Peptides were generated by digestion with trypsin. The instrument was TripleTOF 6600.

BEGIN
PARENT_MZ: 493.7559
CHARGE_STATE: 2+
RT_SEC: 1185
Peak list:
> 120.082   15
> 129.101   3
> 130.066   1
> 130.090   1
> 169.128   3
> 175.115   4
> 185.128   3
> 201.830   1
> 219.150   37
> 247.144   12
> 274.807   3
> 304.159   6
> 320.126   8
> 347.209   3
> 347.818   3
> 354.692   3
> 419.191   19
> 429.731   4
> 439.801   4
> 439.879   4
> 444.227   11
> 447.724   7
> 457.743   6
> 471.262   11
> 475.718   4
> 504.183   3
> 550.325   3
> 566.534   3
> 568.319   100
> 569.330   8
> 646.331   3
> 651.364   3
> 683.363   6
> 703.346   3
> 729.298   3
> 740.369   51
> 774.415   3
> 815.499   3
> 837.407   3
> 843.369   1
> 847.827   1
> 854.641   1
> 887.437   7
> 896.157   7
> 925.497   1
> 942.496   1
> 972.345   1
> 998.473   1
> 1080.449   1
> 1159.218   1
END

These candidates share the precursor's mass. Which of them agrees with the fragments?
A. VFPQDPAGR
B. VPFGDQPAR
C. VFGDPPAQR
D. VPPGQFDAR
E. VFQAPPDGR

The answer is C, VFGDPPAQR.

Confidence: almost certain, 99%
Annotated peaks: 120.082: F immonium, 219.150: a2, 247.144: b2, 320.126: int. FGD, 419.191: b4, 444.227: y8^2+, 471.262: y4, 568.319: y5, 740.369: y7, 887.437: y8